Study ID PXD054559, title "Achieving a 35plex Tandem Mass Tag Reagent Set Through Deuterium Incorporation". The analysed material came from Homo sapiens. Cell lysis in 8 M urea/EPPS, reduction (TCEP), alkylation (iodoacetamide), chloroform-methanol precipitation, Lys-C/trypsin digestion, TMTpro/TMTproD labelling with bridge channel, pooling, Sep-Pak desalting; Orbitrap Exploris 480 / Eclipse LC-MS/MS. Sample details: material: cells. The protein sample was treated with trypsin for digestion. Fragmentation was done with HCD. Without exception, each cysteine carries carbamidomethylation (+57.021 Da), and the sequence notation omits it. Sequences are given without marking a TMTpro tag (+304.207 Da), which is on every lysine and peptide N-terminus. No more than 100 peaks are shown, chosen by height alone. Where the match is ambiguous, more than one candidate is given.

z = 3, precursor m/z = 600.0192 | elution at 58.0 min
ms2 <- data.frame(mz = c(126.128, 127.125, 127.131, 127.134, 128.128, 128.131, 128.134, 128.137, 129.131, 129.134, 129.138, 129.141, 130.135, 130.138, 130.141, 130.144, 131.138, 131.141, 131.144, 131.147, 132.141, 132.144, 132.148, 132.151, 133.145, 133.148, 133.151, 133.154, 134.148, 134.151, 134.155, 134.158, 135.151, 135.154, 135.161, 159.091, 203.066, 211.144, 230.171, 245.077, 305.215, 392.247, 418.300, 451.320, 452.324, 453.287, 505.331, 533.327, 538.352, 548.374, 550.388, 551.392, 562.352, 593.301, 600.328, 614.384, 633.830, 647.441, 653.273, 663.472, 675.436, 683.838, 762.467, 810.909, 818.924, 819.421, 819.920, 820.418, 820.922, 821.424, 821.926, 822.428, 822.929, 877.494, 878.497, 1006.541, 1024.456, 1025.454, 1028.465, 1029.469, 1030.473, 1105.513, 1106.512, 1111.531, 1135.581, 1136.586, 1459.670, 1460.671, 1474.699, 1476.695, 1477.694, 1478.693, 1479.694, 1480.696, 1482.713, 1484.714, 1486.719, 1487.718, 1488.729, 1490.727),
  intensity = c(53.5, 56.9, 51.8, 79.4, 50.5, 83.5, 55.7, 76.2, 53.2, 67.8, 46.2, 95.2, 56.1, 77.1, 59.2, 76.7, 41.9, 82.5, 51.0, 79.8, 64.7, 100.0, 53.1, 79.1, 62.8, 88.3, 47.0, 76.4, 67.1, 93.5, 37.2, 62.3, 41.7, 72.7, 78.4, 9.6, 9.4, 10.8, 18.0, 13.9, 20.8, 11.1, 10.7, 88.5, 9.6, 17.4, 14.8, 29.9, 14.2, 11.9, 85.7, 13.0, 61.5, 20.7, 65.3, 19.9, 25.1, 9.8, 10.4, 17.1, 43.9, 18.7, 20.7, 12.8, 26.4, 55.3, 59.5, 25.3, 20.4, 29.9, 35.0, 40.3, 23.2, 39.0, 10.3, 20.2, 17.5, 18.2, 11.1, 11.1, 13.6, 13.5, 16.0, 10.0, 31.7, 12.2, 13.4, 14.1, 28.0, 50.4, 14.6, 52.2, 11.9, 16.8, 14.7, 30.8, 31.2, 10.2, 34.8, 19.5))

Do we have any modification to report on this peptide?
No, none to report.

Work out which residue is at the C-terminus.
Lysine, K.

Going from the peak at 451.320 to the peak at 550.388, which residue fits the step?
Subtraction gives 99.068, which matches the residue mass of valine (V) (99.068).

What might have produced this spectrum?
  SLGLSDEEIVK - 99%

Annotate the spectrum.
126.13 is reporter ion, 127.13 is reporter ion, 127.13 is reporter ion, 127.13 is reporter ion, 128.13 is reporter ion, 128.13 is reporter ion, 128.13 is reporter ion, 128.14 is reporter ion, 129.13 is reporter ion, 129.13 is reporter ion, 129.14 is reporter ion, 129.14 is reporter ion, 130.14 is reporter ion, 130.14 is reporter ion, 130.14 is reporter ion, 130.14 is reporter ion, 131.14 is reporter ion, 131.14 is reporter ion, 131.14 is reporter ion, 131.15 is reporter ion, 132.14 is reporter ion, 132.14 is reporter ion, 132.15 is reporter ion, 132.15 is reporter ion, 133.15 is reporter ion, 133.15 is reporter ion, 133.15 is reporter ion, 133.15 is reporter ion, 134.15 is reporter ion, 134.15 is reporter ion, 134.16 is reporter ion, 134.16 is reporter ion, 135.15 is reporter ion, 135.15 is reporter ion, 135.16 is reporter ion, 305.22 is whole tag, 392.25 is b1, 451.32 is y1, 452.32 is y1 M+1, 505.33 is b2, 550.39 is y2, 551.39 is y2 M+1, 562.35 is b3, 647.44 is a4, 663.47 is y3, 675.44 is b4, 762.47 is b5, 877.49 is b6, 878.50 is b6 M+1, 1006.54 is b7, 1135.58 is b8, 1136.59 is b8 M+1

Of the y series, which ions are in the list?
y1, y2 and y3.

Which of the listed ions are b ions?
b1, b2, b3, b4, b5, b6, b7 and b8.

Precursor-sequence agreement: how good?
From the calculated m/z, 600.0200, an error of -1.3 ppm follows.

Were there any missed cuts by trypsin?
None present.